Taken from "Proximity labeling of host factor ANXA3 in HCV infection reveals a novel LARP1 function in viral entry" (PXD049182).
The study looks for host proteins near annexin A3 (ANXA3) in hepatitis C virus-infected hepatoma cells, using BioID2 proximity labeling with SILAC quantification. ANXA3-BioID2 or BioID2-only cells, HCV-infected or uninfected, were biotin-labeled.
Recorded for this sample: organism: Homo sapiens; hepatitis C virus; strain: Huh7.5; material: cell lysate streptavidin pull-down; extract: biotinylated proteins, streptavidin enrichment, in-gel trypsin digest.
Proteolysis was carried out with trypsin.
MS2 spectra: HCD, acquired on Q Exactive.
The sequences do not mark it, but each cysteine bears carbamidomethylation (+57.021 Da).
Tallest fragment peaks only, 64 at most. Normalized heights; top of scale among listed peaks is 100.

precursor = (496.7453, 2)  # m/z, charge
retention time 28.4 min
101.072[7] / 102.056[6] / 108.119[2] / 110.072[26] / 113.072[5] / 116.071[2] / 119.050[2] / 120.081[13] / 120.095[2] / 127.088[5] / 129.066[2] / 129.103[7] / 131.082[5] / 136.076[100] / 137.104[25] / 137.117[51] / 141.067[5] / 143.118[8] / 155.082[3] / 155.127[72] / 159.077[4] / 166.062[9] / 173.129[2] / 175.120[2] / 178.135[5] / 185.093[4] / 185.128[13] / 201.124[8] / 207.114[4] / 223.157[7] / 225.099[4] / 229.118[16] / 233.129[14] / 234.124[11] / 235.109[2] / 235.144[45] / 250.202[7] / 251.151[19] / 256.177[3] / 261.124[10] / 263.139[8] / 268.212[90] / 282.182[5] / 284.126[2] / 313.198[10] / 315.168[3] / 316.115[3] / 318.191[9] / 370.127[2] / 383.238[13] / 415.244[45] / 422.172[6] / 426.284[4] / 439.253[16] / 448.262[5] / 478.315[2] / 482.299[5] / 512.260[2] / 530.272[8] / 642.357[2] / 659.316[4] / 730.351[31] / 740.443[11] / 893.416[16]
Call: VYAEDPYK[+8.0142]
Match confidence: 0.99
Chemical formula: C40[13C]6H65N7[15N]2O15
Theoretical neutral mass: 991.4742 Da
Backbone bonds with an ion: 7 of 7
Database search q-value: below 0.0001
Precursor neutral mass: 991.476 Da
Fragment ions: 102.056 [imm. E]; 136.076 [imm. Y]; 137.117 [y1-H2O]; 155.127 [y1]; 207.114 [int(YA-CO)]; 233.129 [int(PY-CO)]; 235.109 [int(YA)]; 235.144 [a2]; 261.124 [int(PY)]; 263.139 [b2]; 316.115 [int(AED)]; 318.191 [y2]; 415.244 [y3]; 512.260 [y4-H2O]; 530.272 [y4]; 659.316 [y5]; 730.351 [y6]; 893.416 [y7]